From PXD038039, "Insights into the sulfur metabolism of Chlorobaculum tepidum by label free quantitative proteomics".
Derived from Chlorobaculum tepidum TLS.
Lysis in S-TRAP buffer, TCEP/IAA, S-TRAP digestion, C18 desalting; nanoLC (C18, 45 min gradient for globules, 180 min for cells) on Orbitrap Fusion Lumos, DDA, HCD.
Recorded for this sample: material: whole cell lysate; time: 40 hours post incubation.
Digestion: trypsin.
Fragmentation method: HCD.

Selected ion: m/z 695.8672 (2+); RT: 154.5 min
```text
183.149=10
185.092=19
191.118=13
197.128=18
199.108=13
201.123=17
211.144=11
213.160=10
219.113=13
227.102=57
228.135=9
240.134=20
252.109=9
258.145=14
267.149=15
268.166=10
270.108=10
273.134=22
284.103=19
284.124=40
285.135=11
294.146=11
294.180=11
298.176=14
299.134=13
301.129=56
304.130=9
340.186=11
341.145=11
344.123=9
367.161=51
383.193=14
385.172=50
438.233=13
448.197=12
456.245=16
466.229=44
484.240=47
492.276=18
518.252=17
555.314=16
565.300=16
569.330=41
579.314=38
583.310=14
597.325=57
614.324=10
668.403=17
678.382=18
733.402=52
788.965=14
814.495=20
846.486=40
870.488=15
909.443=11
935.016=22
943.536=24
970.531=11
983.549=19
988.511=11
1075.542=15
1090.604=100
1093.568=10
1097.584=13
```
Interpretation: YHFEGGWLLIR
Confidence: good
Lower-ranked matches: n/a
Modifications: none; Molecular formula: C68H95N17O15; Precursor error: +0.4 ppm; Matched intensity: 17%; Backbone bonds with an ion: 3 of 10; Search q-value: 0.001; Organism: Chlorobaculum tepidum; Measured neutral mass: 1389.720 Da
Assigned peaks: 273.134 a2, 301.129 b2, 448.197 b3, 814.495 y7, 943.536 y8, 1090.604 y9